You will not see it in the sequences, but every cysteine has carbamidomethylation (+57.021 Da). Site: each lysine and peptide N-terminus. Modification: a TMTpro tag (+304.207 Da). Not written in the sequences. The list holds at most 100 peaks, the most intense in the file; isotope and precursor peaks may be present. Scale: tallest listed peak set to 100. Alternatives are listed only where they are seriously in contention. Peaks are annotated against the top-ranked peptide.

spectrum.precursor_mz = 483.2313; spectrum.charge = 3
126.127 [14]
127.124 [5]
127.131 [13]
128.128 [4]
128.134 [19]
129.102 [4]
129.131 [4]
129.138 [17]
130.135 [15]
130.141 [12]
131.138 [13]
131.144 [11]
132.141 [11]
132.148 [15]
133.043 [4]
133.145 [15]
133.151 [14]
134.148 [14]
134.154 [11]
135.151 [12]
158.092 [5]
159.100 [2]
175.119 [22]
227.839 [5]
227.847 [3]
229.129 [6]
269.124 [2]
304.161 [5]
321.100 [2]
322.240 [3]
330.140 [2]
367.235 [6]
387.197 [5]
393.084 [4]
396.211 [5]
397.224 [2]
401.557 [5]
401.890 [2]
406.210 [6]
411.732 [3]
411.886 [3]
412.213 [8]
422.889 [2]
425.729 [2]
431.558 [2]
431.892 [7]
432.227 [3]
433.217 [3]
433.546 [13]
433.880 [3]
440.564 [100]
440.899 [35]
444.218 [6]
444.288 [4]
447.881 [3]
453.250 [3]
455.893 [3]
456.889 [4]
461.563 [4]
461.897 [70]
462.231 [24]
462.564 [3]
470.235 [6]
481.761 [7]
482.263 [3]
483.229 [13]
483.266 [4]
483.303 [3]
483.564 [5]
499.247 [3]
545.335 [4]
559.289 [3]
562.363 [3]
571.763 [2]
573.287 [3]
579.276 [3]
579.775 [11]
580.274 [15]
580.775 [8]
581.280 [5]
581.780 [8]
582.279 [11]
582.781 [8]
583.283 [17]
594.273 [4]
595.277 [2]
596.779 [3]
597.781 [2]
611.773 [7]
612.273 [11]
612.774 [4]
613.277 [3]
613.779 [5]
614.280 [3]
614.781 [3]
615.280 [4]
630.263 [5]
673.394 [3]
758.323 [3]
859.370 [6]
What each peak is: 126.13 = reporter ion, 127.12 = reporter ion, 127.13 = reporter ion, 128.13 = reporter ion, 128.13 = reporter ion, 129.13 = reporter ion, 129.14 = reporter ion, 130.14 = reporter ion, 130.14 = reporter ion, 131.14 = reporter ion, 131.14 = reporter ion, 132.14 = reporter ion, 132.15 = reporter ion, 133.04 = Imm-C(cam), 133.15 = reporter ion, 133.15 = reporter ion, 134.15 = reporter ion, 134.15 = reporter ion, 135.15 = reporter ion, 158.09 = y1-NH3, 175.12 = y1, 304.16 = y2, 387.20 = y3-CH4SO, 425.73 = b4²⁺, 461.90 = precursor-CH4SO³⁺, 462.23 = precursor-CH4SO³⁺ M+1, 462.56 = precursor-CH4SO³⁺ M+2, 483.23 = precursor³⁺, 483.56 = precursor³⁺ M+1, 499.25 = b5²⁺, 545.34 = b2-NH3, 562.36 = b2, 673.39 = b3-NH3
Best candidate: RTQCM[Oxidation]M[Oxidation]ER
Est. probability: 0.90
Molecular formula: C49[13C]7H99N17[15N]2O19S3
Theoretical neutral mass: 1446.6702 Da
Bond coverage: 5 of 7
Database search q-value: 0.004
Source protein: Unhealthy ribosome biogenesis protein 2 homolog (URB2, Q14146)
Position in protein: 567-574
Organism: Homo sapiens
Measured neutral mass: 1446.672 Da

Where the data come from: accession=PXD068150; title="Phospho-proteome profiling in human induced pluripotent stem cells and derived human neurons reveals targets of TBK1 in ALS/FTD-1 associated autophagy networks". The sample was taken from Homo sapiens. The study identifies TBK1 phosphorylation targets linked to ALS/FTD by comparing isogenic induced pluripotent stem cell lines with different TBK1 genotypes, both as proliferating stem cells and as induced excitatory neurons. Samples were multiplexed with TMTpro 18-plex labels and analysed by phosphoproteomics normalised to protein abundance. The sample: method: TMTpro 18-plex, Orbitrap HCD MS2. The enzyme used for digestion was trypsin. Fragmentation: HCD.